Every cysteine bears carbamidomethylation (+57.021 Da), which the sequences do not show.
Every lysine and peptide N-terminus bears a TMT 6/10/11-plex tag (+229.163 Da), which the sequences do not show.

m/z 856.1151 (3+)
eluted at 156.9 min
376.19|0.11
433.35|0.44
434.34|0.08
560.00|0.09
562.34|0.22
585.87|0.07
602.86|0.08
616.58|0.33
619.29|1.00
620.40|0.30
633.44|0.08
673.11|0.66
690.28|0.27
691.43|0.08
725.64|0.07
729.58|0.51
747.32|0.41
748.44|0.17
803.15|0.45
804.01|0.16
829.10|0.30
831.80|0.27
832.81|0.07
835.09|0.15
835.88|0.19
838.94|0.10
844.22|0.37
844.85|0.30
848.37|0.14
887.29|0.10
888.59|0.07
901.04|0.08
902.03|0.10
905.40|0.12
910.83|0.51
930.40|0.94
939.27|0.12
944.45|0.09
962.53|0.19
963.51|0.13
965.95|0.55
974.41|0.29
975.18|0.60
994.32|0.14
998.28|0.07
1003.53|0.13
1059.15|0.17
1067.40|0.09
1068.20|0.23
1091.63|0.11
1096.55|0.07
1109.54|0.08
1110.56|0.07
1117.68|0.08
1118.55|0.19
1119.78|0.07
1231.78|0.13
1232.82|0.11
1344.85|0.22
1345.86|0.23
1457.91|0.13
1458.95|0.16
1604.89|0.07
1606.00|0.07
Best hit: YSTQFFDLLLM[Oxidation]GGTGAGEGK
ID confidence: confident
Other possibilities: -
Mods: oxidation on M11
Calculated mass: 2565.3191 Da
Error: +1.7 ppm
Intensity explained: 61%
Cleavages seen: 14 of 19
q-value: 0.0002
Protein: EIF5-mimic protein (PAPYR_8504, A0ABQ8UFZ7)
Taxon: Paratrimastix pyriformis
Labelled peaks: y1 376.19 | y2 433.35 | y3 562.34 | y4 619.29 | y5 690.28 | y6 747.32 | y7 848.37 | y8 905.40 | y9 962.53 | y10 1109.54 | b6 1003.53 | b7 1118.55 | b7^2 560.00 | b8 1231.78 | b8^2 616.58 | b9 1344.85 | b9^2 673.11 | b10 1457.91 | b10^2 729.58 | b11 1604.89 | b11^2 803.15 | b12^2 831.80 | b14^2 910.83 | b15^2 939.27 | b16^2 974.41 | b18^2 1067.40 | y8-NH3 888.59 | y9-H2O 944.45 | y11-H2O^2 602.86 | y2 M+1 434.34 | y4 M+1 620.40 | y6 M+1 748.44 | y9 M+1 963.51 | y10 M+1 1110.56 | b8 M+1 1232.82 | b9 M+1 1345.86 | b11 M+1 1606.00

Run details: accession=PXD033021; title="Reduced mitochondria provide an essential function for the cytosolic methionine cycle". The origin of the sample is Paratrimastix pyriformis. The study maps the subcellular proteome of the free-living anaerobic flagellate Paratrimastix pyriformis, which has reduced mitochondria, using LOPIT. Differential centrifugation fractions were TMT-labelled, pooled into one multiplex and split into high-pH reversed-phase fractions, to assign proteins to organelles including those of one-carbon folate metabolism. The sample: material: cells; tmt channels: differential centrifugation subcellular fractions (LOPIT). Proteins were subjected to digestion with trypsin. The measurements used Orbitrap Fusion as the mass spectrometer and CID for fragmentation. MS2 resolution: low (0.5 m/z tolerance).